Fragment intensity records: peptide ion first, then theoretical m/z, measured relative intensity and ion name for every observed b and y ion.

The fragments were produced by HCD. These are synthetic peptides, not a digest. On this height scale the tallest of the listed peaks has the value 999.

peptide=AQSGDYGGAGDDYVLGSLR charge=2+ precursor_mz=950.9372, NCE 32
(175.119 212) = y1
(200.103 439) = b2
(287.135 91) = b3
(288.203 97) = y2
(375.235 42) = y3
(432.257 420) = y4
(459.183 106) = b5
(545.341 284) = y5
(644.409 149) = y6
(807.472 407) = y7
(922.499 302) = y8
(1037.526 93) = y9
(1094.548 585) = y10
(1165.585 221) = y11
(1222.606 446) = y12
(1279.628 999) = y13
(1442.691 491) = y14
(1557.718 80) = y15
(1614.740 135) = y16
(1701.771 229) = y17

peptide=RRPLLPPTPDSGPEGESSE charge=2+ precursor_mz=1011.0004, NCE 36
(148.060 35) = y1
(235.092 62) = y2
(313.210 159) = b2
(322.124 70) = y3
(523.346 144) = b4
(572.335 999) = b10^2+
(636.430 167) = b5
(644.362 46) = b12^2+
(734.284 189) = y7
(757.410 275) = b14^2+
(785.920 53) = b15^2+
(791.305 58) = y8
(850.442 183) = b16^2+
(878.337 170) = y9
(893.958 45) = b17^2+
(1028.636 31) = b9
(1090.417 177) = y11
(1143.663 242) = b10
(1385.570 301) = y14
(1864.892 32) = y18

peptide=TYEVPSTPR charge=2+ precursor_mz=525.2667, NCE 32
(175.119 9) = y1
(265.118 373) = b2
(272.172 26) = y2
(279.156 73) = y5^2+
(328.690 7) = y6^2+
(373.219 9) = y3
(394.161 337) = b3
(460.251 28) = y4
(493.229 21) = b4
(557.304 999) = y5
(656.373 226) = y6
(785.415 462) = y7
(948.479 12) = y8

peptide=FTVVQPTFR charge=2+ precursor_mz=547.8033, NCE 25
(175.119 28) = y1
(249.123 434) = b2
(260.648 2) = y4^2+
(322.187 18) = y2
(324.677 56) = y5^2+
(348.192 189) = b3
(374.211 60) = y6^2+
(423.235 21) = y3
(423.745 110) = y7^2+
(447.260 159) = b4
(474.269 60) = y8^2+
(520.288 999) = y4
(575.319 75) = b5
(648.346 764) = y5
(672.372 2) = b6
(747.415 833) = y6
(773.419 4) = b7
(846.483 634) = y7
(920.488 2) = b8
(947.531 100) = y8

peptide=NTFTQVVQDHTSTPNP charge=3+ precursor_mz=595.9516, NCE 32
(116.071 999) = y1
(216.098 397) = b2
(230.114 256) = y2
(363.166 102) = b3
(377.180 109) = y7^2+
(464.214 39) = b4
(592.273 33) = b5
(691.341 54) = b6
(712.344 28) = y13^2+
(1194.575 31) = y11
(1271.601 24) = b11

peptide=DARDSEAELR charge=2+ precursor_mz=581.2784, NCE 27
(175.119 71) = y1
(187.071 14) = b2
(288.203 390) = y2
(343.172 22) = b3
(373.159 2) = b7^2+
(417.246 6) = y3
(437.680 7) = b8^2+
(458.199 30) = b4
(488.283 47) = y4
(494.223 4) = b9^2+
(523.765 999) = y9^2+
(617.325 9) = y5
(674.274 34) = b6
(704.357 31) = y6
(745.311 14) = b7
(819.384 27) = y7
(874.354 162) = b8
(987.438 25) = b9

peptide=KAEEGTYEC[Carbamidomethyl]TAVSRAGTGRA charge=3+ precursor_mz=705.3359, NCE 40
(200.139 188) = b2
(303.178 72) = y3
(329.182 140) = b3
(388.212 45) = y8^2+
(437.746 85) = y9^2+
(461.247 219) = y5
(523.789 115) = y11^2+
(532.284 267) = y6
(603.804 521) = y12^2+
(616.294 36) = b6
(668.325 281) = y13^2+
(749.857 307) = y14^2+
(779.357 63) = b7
(800.381 249) = y15^2+
(828.892 841) = y16^2+
(893.413 620) = y17^2+
(908.400 64) = b8
(957.934 999) = y18^2+
(993.453 863) = y19^2+

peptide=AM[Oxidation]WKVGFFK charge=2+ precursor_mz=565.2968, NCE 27
(147.113 994) = y1
(219.080 185) = b2
(294.181 255) = y2
(498.271 368) = y4
(529.778 612) = y8^2+
(597.340 413) = y5
(725.434 425) = y6
(911.514 999) = y7